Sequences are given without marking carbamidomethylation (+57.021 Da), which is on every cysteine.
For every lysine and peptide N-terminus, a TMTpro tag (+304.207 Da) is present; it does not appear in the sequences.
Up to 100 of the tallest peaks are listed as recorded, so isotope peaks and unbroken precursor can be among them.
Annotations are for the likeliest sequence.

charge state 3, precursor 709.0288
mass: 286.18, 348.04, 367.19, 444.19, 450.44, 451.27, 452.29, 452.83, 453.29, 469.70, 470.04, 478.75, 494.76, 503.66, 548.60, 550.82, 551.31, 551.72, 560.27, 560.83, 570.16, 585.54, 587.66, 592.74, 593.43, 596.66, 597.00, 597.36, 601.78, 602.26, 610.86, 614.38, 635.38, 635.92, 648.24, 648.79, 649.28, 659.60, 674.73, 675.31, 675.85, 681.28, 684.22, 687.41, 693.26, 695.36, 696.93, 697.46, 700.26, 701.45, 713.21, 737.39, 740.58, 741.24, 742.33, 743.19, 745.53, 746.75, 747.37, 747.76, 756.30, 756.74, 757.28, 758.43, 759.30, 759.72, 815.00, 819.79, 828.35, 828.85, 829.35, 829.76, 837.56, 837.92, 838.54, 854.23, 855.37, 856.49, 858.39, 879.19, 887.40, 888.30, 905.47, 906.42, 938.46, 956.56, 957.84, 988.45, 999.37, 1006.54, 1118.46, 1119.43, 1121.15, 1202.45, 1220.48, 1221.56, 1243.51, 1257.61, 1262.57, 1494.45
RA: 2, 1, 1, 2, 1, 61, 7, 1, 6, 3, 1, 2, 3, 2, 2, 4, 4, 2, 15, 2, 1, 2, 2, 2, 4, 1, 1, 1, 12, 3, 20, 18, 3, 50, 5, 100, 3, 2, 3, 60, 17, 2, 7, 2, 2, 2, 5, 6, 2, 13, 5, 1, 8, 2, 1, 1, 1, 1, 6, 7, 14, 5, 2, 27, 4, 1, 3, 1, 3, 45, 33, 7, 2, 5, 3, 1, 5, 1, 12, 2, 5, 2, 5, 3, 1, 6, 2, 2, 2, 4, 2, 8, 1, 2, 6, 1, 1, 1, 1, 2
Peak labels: 451.27: y1+, 614.38: y2+, 701.45: y3+, 758.43: y4+, 905.47: y5+, 1006.54: y6+, 585.54: y7++, 635.92: y8++, 635.38: b3+, 855.37: b5+, 956.56: b6+, 478.75: b6++, 1119.43: b7+, 560.27: b7++, 1220.48: b8+, 610.86: b8++, 756.30: b11++, 837.92: b12++, 887.40: y5-H2O+, 494.76: y6-H2O++, 469.70: b6-H2O++, 551.31: b7-H2O++, 601.78: b8-H2O++, 747.37: b11-H2O++, 828.85: b12-H2O++, 675.31: b9-H2O++ or b4-NH3+, 452.29: y1+ 13C, 759.30: y4+ 13C, 856.49: b5+ 13C, 888.30: y5-H2O+ 13C, 906.42: y5+ 13C, 1221.56: b8+ 13C
What it could be: {"DNTGYTYTFGSYK": 0.99}
Modifications: only the fixed ones
Chemical formula: C85[13C]14H143N17[15N]4O30
Calculated mass: 2124.0661 Da
Precursor mass error: -0.7 ppm
Bonds covered: 9 of 12
Protein's organism: Streptomyces formicae
Order not shown by the fragments: D1-T3, G4-Y5

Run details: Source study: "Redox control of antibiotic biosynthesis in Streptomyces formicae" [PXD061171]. The analysed material came from Streptomyces formicae. Sample details: material: whole-cell biomass; medium: SFM agar; time: 5 days growth. Digestion enzyme: trypsin. Fragmentation: CID; instrument: Orbitrap Eclipse. Low-resolution MS/MS; allow 0.5 m/z on fragment masses.